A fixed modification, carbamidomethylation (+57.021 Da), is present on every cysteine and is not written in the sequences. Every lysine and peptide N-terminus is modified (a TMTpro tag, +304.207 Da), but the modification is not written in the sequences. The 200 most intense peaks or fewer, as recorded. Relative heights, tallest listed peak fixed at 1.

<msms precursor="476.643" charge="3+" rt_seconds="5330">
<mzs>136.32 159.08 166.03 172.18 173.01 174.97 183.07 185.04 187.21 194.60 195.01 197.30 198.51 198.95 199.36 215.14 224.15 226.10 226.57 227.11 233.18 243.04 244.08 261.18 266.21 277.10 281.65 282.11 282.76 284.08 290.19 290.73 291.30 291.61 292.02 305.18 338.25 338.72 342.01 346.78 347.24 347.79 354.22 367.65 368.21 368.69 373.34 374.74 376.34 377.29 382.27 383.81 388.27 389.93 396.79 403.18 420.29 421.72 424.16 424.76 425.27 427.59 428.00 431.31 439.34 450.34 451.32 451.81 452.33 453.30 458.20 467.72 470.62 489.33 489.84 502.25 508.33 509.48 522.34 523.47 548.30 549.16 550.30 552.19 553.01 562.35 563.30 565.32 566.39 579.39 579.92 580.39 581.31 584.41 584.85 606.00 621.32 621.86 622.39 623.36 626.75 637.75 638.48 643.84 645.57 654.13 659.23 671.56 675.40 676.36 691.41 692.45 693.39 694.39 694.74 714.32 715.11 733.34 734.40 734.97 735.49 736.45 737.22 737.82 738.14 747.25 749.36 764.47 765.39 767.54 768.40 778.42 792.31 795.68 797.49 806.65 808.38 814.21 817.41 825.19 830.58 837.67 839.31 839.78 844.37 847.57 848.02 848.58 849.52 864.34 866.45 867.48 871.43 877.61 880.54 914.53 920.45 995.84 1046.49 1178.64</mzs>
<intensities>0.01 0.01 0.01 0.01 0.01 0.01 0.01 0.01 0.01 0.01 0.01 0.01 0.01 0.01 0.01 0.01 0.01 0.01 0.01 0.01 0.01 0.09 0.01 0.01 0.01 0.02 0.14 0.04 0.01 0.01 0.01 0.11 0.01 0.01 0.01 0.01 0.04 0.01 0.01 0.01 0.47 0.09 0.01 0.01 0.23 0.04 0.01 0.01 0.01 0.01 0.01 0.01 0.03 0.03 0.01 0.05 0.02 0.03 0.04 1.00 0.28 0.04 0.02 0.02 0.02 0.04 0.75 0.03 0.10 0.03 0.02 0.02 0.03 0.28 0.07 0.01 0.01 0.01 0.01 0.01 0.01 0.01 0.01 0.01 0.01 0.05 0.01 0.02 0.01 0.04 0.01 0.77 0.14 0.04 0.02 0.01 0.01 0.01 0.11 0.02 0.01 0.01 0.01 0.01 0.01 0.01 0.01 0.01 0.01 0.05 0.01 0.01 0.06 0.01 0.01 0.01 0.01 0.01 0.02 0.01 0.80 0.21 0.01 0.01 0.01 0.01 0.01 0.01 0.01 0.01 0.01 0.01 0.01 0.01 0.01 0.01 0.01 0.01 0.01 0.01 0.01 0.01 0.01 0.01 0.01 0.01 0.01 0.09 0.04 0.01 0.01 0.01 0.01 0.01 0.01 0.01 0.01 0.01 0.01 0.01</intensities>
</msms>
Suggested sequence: FLGIIEK [0.99]
Share of listed intensity explained: 69% | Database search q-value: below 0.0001 | From protein: tRNA-2-methylthio-N(6)-dimethylallyladenosine synthase (miaB, A0A291QH48)
Peak identities: 290.73 is y(2)^2 | 347.24 is y(3)^2 | 368.21 is b(4)^2 | 424.76 is b(5)^2 | 451.32 is y(1) | 562.35 is y(2)-H2O | 563.30 is y(2)-H2O iso1 | 565.32 is b(2) | 566.39 is b(2) iso1 | 580.39 is y(2) | 581.31 is y(2) iso1 | 622.39 is b(3) | 623.36 is b(3) iso1 | 676.36 is y(3)-NH3 | 693.39 is y(3) | 694.39 is y(3) iso1 | 735.49 is b(4) | 736.45 is b(4) iso1 | 848.58 is b(5) | 849.52 is b(5) iso1

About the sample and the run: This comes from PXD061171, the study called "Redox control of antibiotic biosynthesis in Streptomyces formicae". Biological source: Streptomyces formicae. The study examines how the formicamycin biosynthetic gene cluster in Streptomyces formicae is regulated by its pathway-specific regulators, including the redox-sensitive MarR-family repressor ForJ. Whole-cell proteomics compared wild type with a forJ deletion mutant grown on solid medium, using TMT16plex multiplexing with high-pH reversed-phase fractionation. Proteins were proteolysed with trypsin. Mass spectrometer Orbitrap Eclipse, fragmentation CID. Fragment tolerance: 0.5 m/z.